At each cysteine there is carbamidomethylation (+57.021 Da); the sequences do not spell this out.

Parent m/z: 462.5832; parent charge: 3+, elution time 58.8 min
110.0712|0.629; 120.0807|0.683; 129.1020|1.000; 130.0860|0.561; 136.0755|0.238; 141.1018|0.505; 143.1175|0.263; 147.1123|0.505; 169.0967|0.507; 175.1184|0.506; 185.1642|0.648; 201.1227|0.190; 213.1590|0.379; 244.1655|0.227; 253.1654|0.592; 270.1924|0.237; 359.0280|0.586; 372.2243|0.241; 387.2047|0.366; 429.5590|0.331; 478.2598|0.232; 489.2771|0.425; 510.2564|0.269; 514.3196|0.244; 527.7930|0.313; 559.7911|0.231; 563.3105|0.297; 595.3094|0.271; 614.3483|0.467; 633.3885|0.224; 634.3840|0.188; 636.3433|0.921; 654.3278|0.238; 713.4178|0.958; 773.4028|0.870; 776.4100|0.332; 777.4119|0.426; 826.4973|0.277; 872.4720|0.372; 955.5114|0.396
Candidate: VPAVM(ox)VHFNTVR
Chance of being right: 99%
Modified residues: oxidation on M5
Formula: C62H100N18O16S
Theoretical neutral mass: 1384.7285 Da
Matched intensity: 41%
Bonds covered: 9 of 11
Order not shown by the fragments: N9-V11
Fragment matches:
- 110.0712: immonium H
- 120.0807: immonium F
- 175.1184: y1
- 387.2047: y6^2+
- 429.5590: y11^3+
- 478.2598: y8-CH4SO^2+
- 489.2771: y4
- 510.2564: y8^2+
- 527.7930: y9-CH4SO^2+
- 559.7911: y9^2+
- 563.3105: y10-CH4SO^2+
- 595.3094: y10^2+
- 636.3433: y5
- 773.4028: y6
- 872.4720: y7
- 955.5114: y8-CH4SO

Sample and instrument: Biological source: Mytilus edulis. Sample details: material: digestive gland mitochondria; extract: phosphoprotein enrichment; treatment: normoxic control. Cleavage enzyme: trypsin. Spectra from Q Exactive.